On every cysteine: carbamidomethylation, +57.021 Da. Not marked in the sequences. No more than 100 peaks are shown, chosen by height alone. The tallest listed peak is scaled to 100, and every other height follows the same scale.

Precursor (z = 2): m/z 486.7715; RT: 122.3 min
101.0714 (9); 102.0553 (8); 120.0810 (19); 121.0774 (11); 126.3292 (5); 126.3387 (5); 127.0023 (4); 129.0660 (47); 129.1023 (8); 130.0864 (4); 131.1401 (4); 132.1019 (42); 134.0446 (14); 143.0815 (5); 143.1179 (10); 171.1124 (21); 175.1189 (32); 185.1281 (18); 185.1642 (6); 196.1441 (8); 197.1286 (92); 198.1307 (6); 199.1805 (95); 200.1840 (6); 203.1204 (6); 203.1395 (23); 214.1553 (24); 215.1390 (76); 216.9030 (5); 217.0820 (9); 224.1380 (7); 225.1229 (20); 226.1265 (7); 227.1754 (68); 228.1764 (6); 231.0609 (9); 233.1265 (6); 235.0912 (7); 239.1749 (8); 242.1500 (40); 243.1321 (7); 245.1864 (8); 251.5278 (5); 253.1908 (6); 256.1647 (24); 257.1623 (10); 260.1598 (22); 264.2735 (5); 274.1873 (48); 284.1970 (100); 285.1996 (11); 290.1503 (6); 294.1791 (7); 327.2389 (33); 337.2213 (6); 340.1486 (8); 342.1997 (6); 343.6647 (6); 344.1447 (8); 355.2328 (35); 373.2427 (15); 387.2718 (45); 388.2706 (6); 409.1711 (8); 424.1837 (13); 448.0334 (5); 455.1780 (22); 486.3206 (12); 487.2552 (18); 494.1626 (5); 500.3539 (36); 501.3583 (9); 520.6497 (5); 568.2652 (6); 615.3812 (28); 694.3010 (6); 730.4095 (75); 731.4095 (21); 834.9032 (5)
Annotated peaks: [(102.0553, "a1"), (175.1189, "y1"), (215.1390, "a2"), (225.1229, "b2-H2O"), (226.1265, "b2-H2O isotope"), (243.1321, "b2"), (257.1623, "y2-NH3"), (274.1873, "y2"), (340.1486, "b3-H2O"), (342.1997, "int(DLI)"), (344.1447, "int(IDD)"), (387.2718, "y3"), (455.1780, "b4-H2O"), (500.3539, "y4"), (501.3583, "y4 isotope"), (568.2652, "b5-H2O"), (615.3812, "y5"), (730.4095, "y6"), (731.4095, "y6 isotope")]
Likeliest peptide: EIDDLIVR, almost certain, 99%
Error: -0.3 ppm; Matched intensity: 31%; Protein match: Lipoxygenase (LOC112292633, A9U1H4); Protein positions: 875-882; Taxon: Physcomitrium patens; Order not fixed by the main ion series: E1-I2

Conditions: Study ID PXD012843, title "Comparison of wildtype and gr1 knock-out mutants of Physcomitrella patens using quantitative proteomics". The sample comes from Physcomitrium patens. Conditions of this sample: material: protonema; treatment: high light; time: 1 h; mixed genotypes: wild type background (plastid roGFP2 sensor line) and gr1 knockout. Peptides were generated by digestion with trypsin. Instrument: Q Exactive, HCD.